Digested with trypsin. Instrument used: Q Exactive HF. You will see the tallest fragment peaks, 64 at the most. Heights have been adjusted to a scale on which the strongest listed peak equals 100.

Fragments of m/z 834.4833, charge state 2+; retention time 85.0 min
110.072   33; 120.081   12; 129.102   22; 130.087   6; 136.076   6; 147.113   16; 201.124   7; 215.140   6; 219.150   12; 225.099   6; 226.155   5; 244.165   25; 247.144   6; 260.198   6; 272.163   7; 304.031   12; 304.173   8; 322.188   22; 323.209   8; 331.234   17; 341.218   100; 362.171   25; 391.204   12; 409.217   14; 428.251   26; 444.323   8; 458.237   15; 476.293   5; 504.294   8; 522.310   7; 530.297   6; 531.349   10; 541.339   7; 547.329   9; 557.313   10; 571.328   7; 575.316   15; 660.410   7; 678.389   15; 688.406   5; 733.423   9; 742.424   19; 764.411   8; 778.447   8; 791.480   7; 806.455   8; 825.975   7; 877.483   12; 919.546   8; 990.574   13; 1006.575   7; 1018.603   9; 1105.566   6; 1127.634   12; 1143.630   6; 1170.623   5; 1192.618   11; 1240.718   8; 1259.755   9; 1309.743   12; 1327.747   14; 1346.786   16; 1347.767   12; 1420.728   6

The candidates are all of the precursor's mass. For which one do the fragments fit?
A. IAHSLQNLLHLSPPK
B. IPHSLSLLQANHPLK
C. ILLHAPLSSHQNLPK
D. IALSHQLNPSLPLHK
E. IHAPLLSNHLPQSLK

Chosen: A (IAHSLQNLLHLSPPK).

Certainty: very high, 99%
Identified fragments: imm H (110.072); y1-18 (129.102); y1-17 (130.087); y1 (147.113); internal SL (201.124); internal HS (225.099); y2-18 (226.155); y2 (244.165); b3-18 (304.173); b3 (322.188); y3-18 (323.209); y3 (341.218); b4-18 (391.204); b4 (409.217); y4 (428.251); b5-18 (504.294); b5 (522.310); y5 (541.339); y6 (678.389); y13-18^2 (733.423); y13^2 (742.424); b7 (764.411); y7 (791.480); parent-17^2 (825.975); b8 (877.483); b9 (990.574); y9 (1018.603); b10 (1127.634); b11 (1240.718); y11 (1259.755); b12-18 (1309.743); b12 (1327.747); y12 (1346.786)